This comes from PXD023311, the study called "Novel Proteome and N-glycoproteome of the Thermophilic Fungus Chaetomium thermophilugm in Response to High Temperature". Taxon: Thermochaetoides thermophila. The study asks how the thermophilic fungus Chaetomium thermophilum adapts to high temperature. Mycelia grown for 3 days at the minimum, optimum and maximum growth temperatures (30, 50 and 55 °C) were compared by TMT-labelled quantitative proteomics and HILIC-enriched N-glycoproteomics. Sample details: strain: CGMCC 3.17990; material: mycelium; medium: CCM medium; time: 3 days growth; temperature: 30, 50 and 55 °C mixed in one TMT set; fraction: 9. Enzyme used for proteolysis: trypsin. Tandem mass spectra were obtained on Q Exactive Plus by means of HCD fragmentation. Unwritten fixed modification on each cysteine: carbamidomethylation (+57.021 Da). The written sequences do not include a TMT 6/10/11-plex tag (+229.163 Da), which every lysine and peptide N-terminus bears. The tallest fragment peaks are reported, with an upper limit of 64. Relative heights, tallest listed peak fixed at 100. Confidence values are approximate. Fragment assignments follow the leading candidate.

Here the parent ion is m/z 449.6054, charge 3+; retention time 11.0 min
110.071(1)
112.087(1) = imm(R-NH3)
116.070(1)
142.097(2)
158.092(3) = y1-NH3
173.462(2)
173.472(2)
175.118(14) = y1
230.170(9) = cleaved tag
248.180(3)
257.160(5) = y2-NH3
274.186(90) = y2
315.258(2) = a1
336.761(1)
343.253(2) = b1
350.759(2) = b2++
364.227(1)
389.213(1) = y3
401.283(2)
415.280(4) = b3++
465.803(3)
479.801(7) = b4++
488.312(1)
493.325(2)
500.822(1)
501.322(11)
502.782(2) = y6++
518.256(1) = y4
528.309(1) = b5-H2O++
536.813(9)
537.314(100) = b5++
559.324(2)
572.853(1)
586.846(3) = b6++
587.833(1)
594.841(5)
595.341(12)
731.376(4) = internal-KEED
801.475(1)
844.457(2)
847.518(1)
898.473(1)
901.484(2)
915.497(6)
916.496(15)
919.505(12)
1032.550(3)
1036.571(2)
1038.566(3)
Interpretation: IKEEDVR (99%)
Molecular formula: C53[13C]8H105N13[15N]2O18; Precursor error: -2.0 ppm; Bond coverage: 6 of 6; Protein match: Nuclear rim protein 1 (CTHT_0030390, G0S3R9); Order not shown by the fragments: none